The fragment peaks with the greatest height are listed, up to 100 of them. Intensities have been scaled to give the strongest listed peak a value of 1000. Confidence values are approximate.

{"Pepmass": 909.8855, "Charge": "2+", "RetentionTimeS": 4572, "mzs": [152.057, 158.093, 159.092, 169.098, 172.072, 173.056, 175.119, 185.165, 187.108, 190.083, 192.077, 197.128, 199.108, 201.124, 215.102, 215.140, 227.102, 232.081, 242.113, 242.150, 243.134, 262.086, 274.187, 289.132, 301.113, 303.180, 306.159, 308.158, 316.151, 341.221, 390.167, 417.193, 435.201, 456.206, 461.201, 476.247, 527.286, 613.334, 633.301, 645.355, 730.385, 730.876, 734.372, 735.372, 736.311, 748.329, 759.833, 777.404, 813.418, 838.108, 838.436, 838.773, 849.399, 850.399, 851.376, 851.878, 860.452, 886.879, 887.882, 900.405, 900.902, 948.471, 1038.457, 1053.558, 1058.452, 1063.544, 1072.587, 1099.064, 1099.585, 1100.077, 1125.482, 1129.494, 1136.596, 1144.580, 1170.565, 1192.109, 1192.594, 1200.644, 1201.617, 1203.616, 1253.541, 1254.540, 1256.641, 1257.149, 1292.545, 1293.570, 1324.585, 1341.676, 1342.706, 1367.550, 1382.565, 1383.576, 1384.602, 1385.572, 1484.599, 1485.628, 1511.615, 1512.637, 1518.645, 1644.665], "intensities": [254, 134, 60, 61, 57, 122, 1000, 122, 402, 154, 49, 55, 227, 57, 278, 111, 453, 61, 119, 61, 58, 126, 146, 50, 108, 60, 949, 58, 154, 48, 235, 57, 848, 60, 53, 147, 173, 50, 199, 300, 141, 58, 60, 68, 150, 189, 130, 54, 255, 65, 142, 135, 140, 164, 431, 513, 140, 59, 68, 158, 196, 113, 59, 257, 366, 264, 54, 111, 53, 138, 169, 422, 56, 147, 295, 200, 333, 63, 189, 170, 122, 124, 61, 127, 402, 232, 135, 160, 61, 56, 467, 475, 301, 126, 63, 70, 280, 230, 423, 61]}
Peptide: DGQPEYAFYDENSAGR
Confidence in the match: almost certain, 99%
Calculated monoisotopic mass: 1817.7493 Da; Precursor mass error: +3.9 ppm; From protein: Fructokinase (cscK, Q5LKV3); Position in protein: 91-106; Protein's organism: Ruegeria pomeroyi; Observed mass: 1817.756 Da; Order taken from the database: D1-G2, P4-E5, F8-Y9, E11-S13, A14-G15
Identified fragments: 158.093: y1-17; 173.056: b2; 175.119: y1; 301.113: b3; 303.180: y3; 633.301: y6; 748.329: y7; 759.833: y13^2; 1058.452: y9; 1129.494: y10; 1292.545: y11; 1518.645: y13; 1644.665: b15

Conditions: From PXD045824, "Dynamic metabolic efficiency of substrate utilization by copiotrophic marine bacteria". The study covers Alteromonas macleodii and Ruegeria pomeroyi DSS-3. Sample conditions: strain: DSS-3; material: cells; medium: glucose + acetate. Proteins were digested with trypsin. The instrument was Orbitrap Fusion.